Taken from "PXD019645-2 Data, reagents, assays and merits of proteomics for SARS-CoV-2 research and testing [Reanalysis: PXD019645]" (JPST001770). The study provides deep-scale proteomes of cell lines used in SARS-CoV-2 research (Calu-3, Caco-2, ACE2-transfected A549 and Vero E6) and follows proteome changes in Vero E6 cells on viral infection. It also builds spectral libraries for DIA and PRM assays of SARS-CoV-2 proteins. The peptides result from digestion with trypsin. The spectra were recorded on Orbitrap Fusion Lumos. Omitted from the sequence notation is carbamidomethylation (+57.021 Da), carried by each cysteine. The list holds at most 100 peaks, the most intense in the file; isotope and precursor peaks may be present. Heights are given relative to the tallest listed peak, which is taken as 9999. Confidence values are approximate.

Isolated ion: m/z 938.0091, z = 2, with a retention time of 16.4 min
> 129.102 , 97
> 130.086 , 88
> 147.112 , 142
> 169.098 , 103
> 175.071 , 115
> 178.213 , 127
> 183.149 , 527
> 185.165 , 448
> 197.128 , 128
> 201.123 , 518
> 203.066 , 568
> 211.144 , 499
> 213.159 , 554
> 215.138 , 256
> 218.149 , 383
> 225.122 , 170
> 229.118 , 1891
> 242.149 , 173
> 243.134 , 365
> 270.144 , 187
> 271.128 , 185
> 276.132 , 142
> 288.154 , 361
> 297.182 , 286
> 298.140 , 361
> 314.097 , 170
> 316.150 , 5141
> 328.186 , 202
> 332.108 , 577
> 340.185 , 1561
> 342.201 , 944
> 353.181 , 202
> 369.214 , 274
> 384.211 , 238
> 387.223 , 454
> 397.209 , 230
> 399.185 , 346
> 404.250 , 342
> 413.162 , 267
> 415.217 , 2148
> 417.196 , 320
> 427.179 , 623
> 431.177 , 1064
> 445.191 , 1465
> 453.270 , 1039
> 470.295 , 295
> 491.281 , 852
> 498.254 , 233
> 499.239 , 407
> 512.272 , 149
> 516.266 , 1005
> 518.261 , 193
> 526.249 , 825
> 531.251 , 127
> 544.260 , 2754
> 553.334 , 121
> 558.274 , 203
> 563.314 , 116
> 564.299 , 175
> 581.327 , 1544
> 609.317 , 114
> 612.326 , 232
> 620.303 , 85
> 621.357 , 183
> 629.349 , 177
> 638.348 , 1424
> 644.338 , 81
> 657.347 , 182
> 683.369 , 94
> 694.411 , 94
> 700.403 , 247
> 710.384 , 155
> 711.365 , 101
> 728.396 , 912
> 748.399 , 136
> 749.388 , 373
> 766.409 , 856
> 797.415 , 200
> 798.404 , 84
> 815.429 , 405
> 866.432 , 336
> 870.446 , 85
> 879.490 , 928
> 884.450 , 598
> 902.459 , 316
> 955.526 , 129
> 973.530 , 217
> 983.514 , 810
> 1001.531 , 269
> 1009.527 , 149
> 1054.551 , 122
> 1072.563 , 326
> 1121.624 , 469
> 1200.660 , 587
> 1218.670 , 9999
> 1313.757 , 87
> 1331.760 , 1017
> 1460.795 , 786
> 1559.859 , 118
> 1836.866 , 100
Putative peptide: SDIVEIPLELQFSSVAK
Estimated probability: 99%
PTMs: none
Theoretical neutral mass: 1874.0037 Da
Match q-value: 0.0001
Stretches of unproven order: S1-D2, L8-E9, S14-V15
Peak labels:
- y11, 1218.670
- b3, 316.150
- b5, 544.260
- b4, 415.217
- internal-DI, 229.118
- internal-EIP, 340.185
- internal-PLELQ, 581.327
- y6, 638.348
- internal-EIPL, 453.270
- y12, 1331.760
- a5, 516.266
- internal-IVE, 342.201
- y8, 879.490
- internal-PLELQF, 728.396
- y7, 766.409
- y5, 491.281
- b5-H2O, 526.249
- y13, 1460.795
- y11-H2O, 1200.660
- b2, 203.066
- internal-IV, 213.159
- internal-IP-CO, 183.149
- y2-NH3, 201.123
- internal-IP, 211.144
- y10, 1121.624
- y4-NH3, 387.223
- internal-IV-CO, 185.165
- y2, 218.149
- y7-NH3, 749.388
- internal-EI, 243.134
- a3, 288.154
- b3-H2O, 298.140
- y4, 404.250
- internal-EI-CO, 215.138
- b4-H2O, 397.209
- internal-DIV, 328.186
- internal-ELQF, 518.261
- b6, 657.347
- a6, 629.349
- internal-LQ, 242.149
- internal-EI-H2O, 225.122
- internal-QF, 276.132
- y1, 147.112
- y7-H2O, 748.399
- y14, 1559.859
- a2, 175.071
- y1-H2O, 129.102
- y1-NH3, 130.086
- y12-H2O, 1313.757